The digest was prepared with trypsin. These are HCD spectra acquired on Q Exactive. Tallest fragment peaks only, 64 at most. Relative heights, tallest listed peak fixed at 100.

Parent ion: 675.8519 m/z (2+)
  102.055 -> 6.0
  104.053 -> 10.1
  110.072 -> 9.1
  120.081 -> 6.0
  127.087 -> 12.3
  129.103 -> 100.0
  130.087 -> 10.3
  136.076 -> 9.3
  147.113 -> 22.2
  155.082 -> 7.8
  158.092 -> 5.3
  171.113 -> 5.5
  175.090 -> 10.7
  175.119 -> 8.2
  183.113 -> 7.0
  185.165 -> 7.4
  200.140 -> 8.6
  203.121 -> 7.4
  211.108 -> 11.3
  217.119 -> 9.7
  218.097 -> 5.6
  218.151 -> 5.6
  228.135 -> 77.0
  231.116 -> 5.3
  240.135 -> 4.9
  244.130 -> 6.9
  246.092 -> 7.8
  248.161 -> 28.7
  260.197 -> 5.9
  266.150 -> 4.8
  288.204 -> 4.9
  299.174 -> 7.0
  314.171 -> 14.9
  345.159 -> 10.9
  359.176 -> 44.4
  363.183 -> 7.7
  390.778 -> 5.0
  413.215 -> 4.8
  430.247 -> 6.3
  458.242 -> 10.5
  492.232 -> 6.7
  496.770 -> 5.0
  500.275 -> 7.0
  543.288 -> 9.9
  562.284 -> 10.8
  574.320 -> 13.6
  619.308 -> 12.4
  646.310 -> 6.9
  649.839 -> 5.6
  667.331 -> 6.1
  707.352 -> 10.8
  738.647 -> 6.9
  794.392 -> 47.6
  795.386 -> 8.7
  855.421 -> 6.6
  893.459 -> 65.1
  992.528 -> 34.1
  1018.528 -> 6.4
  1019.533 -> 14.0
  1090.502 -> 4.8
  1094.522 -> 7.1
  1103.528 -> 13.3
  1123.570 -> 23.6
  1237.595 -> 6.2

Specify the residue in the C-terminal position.
Lysine (K).

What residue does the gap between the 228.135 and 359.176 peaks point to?
It works out to 131.041, which fits methionine (M) (residue mass 131.040).

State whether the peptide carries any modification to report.
Modifications to report: none.

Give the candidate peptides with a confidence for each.
INMVVSSKEDTK
Estimated confidence: firm
Runners-up: nothing close

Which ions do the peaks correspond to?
{"102.055": "imm. E", "104.053": "imm. M", "129.103": "y1-H2O", "130.087": "y1-NH3", "147.113": "y1", "200.140": "a2", "203.121": "internal MV-CO", "211.108": "b2-NH3", "218.097": "internal NM-CO", "228.135": "b2", "231.116": "internal MV", "246.092": "internal NM", "248.161": "y2", "345.159": "internal NMV", "359.176": "b3", "363.183": "y3", "430.247": "a4", "458.242": "b4", "492.232": "y4", "496.770": "y9^2", "562.284": "y10^2", "619.308": "y11^2", "667.331": "parent-NH3^2", "707.352": "y6", "794.392": "y7", "893.459": "y8", "992.528": "y9", "1103.528": "b10", "1123.570": "y10"}

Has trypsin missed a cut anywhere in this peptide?
1 in total, after K8.

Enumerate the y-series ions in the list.
y1, y2, y3, y4, y6, y7, y8, y9, y10 and y11.

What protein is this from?
Lipoprotein (ANACAC_00130, B0M9K7, Anaerostipes caccae), residues 217 to 228.

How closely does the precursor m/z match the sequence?
Expected m/z 675.8503; deviation +2.4 ppm.